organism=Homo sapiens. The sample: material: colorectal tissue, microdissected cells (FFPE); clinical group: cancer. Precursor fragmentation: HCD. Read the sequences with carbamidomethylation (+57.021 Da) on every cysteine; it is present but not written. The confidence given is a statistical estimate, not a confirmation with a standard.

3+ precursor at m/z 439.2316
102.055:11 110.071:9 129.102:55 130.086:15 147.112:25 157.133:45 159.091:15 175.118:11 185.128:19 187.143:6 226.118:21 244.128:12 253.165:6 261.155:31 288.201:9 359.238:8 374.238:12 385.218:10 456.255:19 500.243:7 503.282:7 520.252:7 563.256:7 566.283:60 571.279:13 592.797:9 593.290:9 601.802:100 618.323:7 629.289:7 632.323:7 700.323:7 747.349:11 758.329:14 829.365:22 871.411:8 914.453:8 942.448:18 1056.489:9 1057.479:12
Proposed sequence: LAIRN[Deamidated]DEELNK [high, 99%]
Modified residues: deamidation on N5; Chemical formula: C55H94N16O21; Explained intensity: 71%; Precursor neutral mass: 1314.673 Da; Order not fixed by the main ion series: I3-N5
Ions assigned: immonium E at 102.06; y(1)-H2O at 129.10; y(1)-NH3 at 130.09; y(1) at 147.11; a(2) at 157.13; b(2) at 185.13; y(2)-NH3 at 244.13; y(2) at 261.16; y(3) at 374.24; internal IRN[Deamidated] at 385.22; internal AIRN[Deamidated] at 456.26; internal IRN[Deamidated]D at 500.24; y(4) at 503.28; y(9)(2+) at 566.28; y(10)-H2O(2+) at 592.80; y(10)-NH3(2+) at 593.29; y(10)(2+) at 601.80; y(5) at 632.32; y(6) at 747.35; a(8) at 914.45; b(8) at 942.45